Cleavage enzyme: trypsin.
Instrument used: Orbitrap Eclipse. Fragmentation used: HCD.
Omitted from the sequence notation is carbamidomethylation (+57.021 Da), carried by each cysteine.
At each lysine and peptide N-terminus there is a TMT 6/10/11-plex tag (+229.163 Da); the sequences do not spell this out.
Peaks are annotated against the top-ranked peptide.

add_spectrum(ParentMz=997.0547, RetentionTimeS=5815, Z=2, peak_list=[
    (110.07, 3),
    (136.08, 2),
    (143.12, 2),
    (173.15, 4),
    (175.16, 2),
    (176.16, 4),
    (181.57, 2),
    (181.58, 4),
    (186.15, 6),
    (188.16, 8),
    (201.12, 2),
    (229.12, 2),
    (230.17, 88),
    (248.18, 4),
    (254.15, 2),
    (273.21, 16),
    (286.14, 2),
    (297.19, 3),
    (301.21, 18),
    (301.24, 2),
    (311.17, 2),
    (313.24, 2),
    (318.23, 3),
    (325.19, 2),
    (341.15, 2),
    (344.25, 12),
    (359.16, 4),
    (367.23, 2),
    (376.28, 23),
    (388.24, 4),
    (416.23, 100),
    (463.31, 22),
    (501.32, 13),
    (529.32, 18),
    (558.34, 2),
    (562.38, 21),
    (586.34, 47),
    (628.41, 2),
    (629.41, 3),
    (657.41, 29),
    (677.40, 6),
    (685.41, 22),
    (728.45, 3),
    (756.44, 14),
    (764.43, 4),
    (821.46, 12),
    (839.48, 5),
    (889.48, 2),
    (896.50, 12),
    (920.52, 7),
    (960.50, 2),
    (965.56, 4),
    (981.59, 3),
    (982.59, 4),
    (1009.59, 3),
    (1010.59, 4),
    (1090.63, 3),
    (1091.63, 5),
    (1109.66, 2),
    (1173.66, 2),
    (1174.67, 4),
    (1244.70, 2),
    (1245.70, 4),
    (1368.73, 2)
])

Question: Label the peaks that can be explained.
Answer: 376.28 -> y1 +K, 463.31 -> y2 +S, 562.38 -> y3 +V, 677.40 -> y4 +D, 764.43 -> y5 +S, 821.46 -> y6 +G, 920.52 -> y7 +V, 1090.63 -> y9 +GI, 301.21 -> b1 +A, 416.23 -> b2 +D, 529.32 -> b3 +I, 586.34 -> b4 +G, 685.41 -> b5 +V, 756.44 -> b6 +A, 960.50 -> b8 +M[Oxidation]G, 1173.66 -> y10-CH4SO, 1244.70 -> y11-CH4SO, 839.48 -> b7-CH4SO, 896.50 -> b8-CH4SO, 1009.59 -> b9-CH4SO, 273.21 -> a1, 388.24 -> a2, 501.32 -> a3, 558.34 -> a4, 657.41 -> a5, 728.45 -> a6, 201.12 -> internal-DI-CO, 229.12 -> internal-DI, 286.14 -> internal-DIG, 359.16 -> internal-VGSD, 230.17 -> tag ion, 1010.59 -> b9-CH4SO isotope

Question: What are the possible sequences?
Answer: ADIGVAM[Oxidation]GIVGSDVSK
Chance of being right: 0.99

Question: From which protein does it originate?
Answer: Sodium/potassium-transporting ATPase subunit alpha-1 (Atp1a1, Q8VDN2), residues 728 to 743.

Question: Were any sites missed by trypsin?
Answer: No missed cleavages.

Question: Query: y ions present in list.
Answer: y1, y2, y3, y4, y5, y6, y7 and y9.

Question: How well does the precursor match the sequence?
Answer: The calculated m/z comes out at 997.0556, for an error of -0.9 ppm.